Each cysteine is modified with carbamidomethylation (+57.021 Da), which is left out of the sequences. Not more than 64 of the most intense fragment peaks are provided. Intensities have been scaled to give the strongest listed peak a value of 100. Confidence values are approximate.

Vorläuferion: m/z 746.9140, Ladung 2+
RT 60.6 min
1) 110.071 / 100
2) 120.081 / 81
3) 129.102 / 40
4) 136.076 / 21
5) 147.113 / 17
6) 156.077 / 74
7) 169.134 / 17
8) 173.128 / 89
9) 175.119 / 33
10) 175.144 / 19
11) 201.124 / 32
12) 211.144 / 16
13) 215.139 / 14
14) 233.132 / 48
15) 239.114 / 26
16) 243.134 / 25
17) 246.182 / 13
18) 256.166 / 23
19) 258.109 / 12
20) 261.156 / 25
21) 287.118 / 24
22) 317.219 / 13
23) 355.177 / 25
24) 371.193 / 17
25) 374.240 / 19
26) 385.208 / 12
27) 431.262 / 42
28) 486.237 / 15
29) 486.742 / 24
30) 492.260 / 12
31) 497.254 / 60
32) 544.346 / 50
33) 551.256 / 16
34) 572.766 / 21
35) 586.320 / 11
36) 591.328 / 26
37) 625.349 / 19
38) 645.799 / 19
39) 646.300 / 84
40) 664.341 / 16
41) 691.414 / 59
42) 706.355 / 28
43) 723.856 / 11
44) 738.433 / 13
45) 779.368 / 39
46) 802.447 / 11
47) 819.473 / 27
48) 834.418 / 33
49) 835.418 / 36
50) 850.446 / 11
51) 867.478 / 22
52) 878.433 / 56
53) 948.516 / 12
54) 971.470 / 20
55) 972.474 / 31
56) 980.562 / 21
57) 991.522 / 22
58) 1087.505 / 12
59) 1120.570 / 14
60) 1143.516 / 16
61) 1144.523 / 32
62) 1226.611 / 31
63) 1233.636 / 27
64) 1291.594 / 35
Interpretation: AALEQLELKPIMH
Confidence: 99%
Calculated monoisotopic mass: 1491.8119 Da; Mass error: +1.0 ppm; Explained intensity: 21%; Backbone bonds with an ion: 9 of 12; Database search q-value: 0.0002
Peak assignments:
110.071 → imm H
156.077 → y(1)
497.254 → y(4)
287.118 → y(2)
256.166 → b(3)
867.478 → y(7)
980.562 → y(8)
625.349 → y(5)
371.193 → internal-LEQ
738.433 → y(6)
385.208 → b(4)
850.446 → y(7)-NH3

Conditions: Proteins were proteolysed with trypsin. Acquisition: HCD on Orbitrap Exploris 480.